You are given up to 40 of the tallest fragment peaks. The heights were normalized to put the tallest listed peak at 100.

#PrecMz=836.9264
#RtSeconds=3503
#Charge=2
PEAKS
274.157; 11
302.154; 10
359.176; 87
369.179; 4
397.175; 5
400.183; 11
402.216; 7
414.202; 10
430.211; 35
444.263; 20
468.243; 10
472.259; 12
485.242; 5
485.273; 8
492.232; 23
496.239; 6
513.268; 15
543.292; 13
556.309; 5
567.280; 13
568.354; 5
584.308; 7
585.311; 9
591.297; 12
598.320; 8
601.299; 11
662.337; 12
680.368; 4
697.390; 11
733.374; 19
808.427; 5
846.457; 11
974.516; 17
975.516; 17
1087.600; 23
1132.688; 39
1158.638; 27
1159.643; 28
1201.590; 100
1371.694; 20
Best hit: [+57.0215]-IMGIPEEEQMGLLR
Match confidence: toss-up
Could also be: n/a
Neutral mass: 1671.838 Da
Peak annotations: [(274.16, "a2+"), (302.15, "b2+"), (359.18, "b3+"), (430.21, "int QMGL"), (444.26, "a4+"), (472.26, "b4+"), (601.30, "y10++"), (846.46, "y7+"), (1201.59, "y10+"), (1371.69, "y12+")]

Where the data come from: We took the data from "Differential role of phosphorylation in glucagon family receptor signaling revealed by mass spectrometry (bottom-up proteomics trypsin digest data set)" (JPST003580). Organism(s): Homo sapiens. Sample conditions: strain: FreeStyle 293-F; material: cells; treatment: glucagon (1-29); dose: 1 µM; time: 10 min. Proteolysis: trypsin.